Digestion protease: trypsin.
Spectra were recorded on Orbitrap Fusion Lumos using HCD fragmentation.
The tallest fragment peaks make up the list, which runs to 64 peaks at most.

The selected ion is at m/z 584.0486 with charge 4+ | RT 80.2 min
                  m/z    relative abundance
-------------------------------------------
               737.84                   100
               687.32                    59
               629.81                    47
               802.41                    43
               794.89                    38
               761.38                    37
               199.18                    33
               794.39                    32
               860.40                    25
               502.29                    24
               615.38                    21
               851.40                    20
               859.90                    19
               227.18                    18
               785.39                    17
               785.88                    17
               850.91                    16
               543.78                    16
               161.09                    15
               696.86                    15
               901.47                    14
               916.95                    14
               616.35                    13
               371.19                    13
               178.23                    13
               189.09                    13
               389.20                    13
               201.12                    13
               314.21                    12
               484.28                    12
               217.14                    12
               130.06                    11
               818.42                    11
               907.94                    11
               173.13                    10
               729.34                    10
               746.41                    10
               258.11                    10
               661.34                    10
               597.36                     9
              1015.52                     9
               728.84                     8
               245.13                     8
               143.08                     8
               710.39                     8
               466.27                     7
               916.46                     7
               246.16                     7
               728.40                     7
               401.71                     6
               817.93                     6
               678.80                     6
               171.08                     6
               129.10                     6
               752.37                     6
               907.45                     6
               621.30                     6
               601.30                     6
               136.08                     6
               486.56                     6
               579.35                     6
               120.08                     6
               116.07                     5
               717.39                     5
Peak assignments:
616.35 → y5
802.41 → y7 +GE
401.71 → y7^2
901.47 → y8 +V
1015.52 → y9 +N
543.78 → y10^2 +A
601.30 → y11^2 +D
629.81 → y12^2 +G
687.32 → y13^2 +D
737.84 → y14^2 +T
794.39 → y15^2 +L
859.90 → y16^2 +M
916.46 → y17^2 +I
189.09 → b2 +ST
389.20 → b4 +SI
502.29 → b5 +I
615.38 → b6 +I
746.41 → b7 +M
129.10 → y1-H2O
785.39 → y7-NH3
621.30 → y12-NH3^2
678.80 → y13-NH3^2
728.84 → y14-H2O^2
729.34 → y14-NH3^2
785.88 → y15-NH3^2
850.91 → y16-H2O^2
851.40 → y16-NH3^2
907.45 → y17-H2O^2
907.94 → y17-NH3^2
171.08 → b2-H2O
258.11 → b3-H2O
371.19 → b4-H2O
484.28 → b5-H2O
597.36 → b6-H2O
728.40 → b7-H2O
161.09 → a2
173.13 → int. SI-CO
199.18 → int. II-CO
201.12 → int. SI
217.14 → int. IM-CO
227.18 → int. II
245.13 → int. IM
314.21 → int. SII
794.89 → y15^2 isotope
860.40 → y16^2 isotope
Leading candidate: STSIIIMLTDGDANVGESRPEK, 99%
PTMs: none
Calculated mass: 2332.1580 Da
Share of listed intensity explained: 81%
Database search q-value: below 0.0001
Stretches of unproven order: S1-T2, S3-I4, G16-E17, S18-K22